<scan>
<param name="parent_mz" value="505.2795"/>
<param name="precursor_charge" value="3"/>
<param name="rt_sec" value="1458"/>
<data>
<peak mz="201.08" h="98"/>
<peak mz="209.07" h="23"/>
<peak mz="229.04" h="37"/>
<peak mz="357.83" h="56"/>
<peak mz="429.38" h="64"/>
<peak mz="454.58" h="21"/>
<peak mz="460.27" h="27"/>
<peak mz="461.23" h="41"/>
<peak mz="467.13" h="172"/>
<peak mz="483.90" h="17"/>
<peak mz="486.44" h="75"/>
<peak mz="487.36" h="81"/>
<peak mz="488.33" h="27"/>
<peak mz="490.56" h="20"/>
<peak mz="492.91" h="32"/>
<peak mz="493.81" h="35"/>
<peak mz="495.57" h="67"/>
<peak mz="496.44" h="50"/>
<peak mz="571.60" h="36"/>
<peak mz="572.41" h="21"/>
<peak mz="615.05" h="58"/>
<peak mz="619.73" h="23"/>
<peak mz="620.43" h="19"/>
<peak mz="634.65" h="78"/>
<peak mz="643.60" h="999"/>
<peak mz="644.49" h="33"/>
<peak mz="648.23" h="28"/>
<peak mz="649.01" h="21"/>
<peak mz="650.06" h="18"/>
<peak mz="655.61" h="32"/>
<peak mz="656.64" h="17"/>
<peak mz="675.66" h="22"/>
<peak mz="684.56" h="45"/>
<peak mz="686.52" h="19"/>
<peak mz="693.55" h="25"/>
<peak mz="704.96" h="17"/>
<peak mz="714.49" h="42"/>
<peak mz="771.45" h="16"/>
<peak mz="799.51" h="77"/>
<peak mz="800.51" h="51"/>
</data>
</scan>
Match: DLGSGNKKPEVLEK (confidence 0.99)
Modified residues: none; Chemical formula: C65H112N18O23; Monoisotopic mass: 1512.8148 Da; Precursor error: +1.3 ppm; Share of listed intensity explained: 56%; Cleavages seen: 6 of 13; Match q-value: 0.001; Residues the ladder does not order: G5-K8, P9-E13
Interpreted peaks: 201.08 is a2; 229.04 is b2; 467.13 is y13^3+; 571.60 is y10^2+; 615.05 is y11^2+; 643.60 is y12^2+; 684.56 is b13^2+; 714.49 is y6

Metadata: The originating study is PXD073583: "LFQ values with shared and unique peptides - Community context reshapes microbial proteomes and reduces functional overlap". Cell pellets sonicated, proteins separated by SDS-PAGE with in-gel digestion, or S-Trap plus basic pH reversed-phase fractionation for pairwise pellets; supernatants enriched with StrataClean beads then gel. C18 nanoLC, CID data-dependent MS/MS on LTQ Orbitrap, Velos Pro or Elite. The proteins underwent trypsin digestion. The fragments were produced by CID. Fragment tolerance: 0.5 m/z.